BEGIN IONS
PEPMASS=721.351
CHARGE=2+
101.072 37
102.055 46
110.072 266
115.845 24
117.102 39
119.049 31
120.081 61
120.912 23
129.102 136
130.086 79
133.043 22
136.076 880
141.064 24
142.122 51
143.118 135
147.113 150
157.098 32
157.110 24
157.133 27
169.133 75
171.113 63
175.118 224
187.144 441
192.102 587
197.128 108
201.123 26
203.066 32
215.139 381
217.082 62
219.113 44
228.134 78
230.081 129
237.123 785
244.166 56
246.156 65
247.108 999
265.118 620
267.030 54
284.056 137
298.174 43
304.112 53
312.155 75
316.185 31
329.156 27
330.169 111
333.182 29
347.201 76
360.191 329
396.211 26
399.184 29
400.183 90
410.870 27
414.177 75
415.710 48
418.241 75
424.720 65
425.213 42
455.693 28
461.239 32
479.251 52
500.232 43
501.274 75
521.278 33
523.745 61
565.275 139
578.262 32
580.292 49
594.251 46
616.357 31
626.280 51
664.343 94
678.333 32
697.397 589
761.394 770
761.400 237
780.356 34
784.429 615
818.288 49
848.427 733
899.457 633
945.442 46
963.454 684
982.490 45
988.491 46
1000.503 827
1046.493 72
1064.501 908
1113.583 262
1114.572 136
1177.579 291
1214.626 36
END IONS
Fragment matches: {"y1+": 175.118, "y2+": 246.156, "y3+": 347.201, "y4+": 418.241, "y5+": 565.275, "y6+": 664.343, "y7+": 761.400, "y8+": 848.427, "y8++": 424.720, "y9+": 963.454, "y10+": 1064.501, "y11+": 1177.579, "b2+": 265.118, "b4+": 479.251, "y5-CH4SO+": 501.274, "y7-CH4SO+": 697.397, "y8-CH4SO+": 784.429, "y8-H2O++": 415.710, "y9-CH4SO+": 899.457, "y9-H2O+": 945.442, "y10-CH4SO+": 1000.503, "y10-H2O+": 1046.493, "y10-H2O++": 523.745, "y11-CH4SO+": 1113.583, "y11-H2O++": 580.292, "b2-H2O+": 247.108, "b3-H2O+": 360.191, "b4-H2O+": 461.239, "a2+": 237.123, "internal PV-CO": 169.133, "internal TL-CO": 187.144, "internal PV": 197.128, "internal DS": 203.066, "internal TL": 215.139, "internal TD": 217.082, "internal TLT-H2O": 298.174, "internal TDS": 304.112, "internal TLT": 316.185, "internal DSPV": 399.184, "immonium Y": 136.076}
Best match: YTLTDSPVM(ox)ATAR (99%)
Molecular formula: C61H100N16O22S | Intensity explained: 73% | Bonds covered: 11 of 12 | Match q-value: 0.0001 | Source protein: Nebulin isoform X1 (neb, A0AC58GGB3) | Position in protein: 3920-3932 | Precursor neutral mass: 1440.687 Da | Order taken from the database: Y1-T2

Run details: Species: Danio rerio. Sample conditions: material: larval heads. Digest: trypsin. The data come from Q Exactive. The software merged each recognised isotope cluster into one peak at charge 1.